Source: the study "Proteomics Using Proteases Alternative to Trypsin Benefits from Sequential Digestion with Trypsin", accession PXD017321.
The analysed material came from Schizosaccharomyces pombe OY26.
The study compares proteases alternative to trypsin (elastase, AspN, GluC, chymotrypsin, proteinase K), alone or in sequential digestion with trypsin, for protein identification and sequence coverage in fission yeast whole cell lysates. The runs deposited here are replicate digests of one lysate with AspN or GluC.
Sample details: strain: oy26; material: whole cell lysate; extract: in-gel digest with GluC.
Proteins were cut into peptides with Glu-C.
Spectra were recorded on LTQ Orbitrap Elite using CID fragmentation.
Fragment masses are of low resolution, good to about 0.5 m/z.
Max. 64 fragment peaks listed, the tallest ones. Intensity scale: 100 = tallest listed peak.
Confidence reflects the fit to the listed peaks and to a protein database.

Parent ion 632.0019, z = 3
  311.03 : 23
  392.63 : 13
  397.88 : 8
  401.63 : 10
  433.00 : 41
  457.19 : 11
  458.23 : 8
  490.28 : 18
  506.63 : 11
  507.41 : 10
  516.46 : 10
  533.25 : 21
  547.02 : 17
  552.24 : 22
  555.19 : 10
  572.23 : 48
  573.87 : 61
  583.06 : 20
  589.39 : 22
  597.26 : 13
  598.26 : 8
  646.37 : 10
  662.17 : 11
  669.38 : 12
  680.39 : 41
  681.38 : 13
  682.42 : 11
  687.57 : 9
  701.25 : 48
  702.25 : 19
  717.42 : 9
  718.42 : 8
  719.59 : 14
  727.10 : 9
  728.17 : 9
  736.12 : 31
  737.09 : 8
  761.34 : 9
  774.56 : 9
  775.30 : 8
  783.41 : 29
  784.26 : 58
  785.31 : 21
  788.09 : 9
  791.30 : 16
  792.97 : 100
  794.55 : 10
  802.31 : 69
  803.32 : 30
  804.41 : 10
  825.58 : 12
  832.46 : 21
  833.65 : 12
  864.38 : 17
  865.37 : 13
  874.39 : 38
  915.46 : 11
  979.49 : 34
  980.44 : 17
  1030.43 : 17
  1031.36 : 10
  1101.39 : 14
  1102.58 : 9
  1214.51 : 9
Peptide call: RVSNDETIDAIKKIYE
How sure: confident
Not ruled out: none in contention
Chemical formula: C82H136N22O29
Calculated mass: 1892.9844 Da
Bonds covered: 12 of 15
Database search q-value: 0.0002
From protein: Threonine synthase (thrc, Q42598)
Location: 398-413
Observed mass: 1892.984 Da
Order not shown by the fragments: R1-N4
Ions assigned: 311.03: y2; 401.63: b7++; 433.00: y7++; 457.19: b4; 490.28: y8++; 547.02: y9++ or y14+++; 552.24: y4; 555.19: b5-NH3; 572.23: b5; 597.26: y10++; 680.39: y5; 681.38: y5 M+1; 701.25: b6; 702.25: b6 M+1; 719.59: y12++; 736.12: b13++; 783.41: b14-H2O++; 784.26: b7-H2O; 802.31: b7; 803.32: b7 M+1; 864.38: y7; 874.39: b15++; 915.46: b8; 979.49: y8; 980.44: y8 M+1; 1030.43: b9; 1031.36: b9 M+1; 1101.39: b10; 1102.58: b10 M+1; 1214.51: b11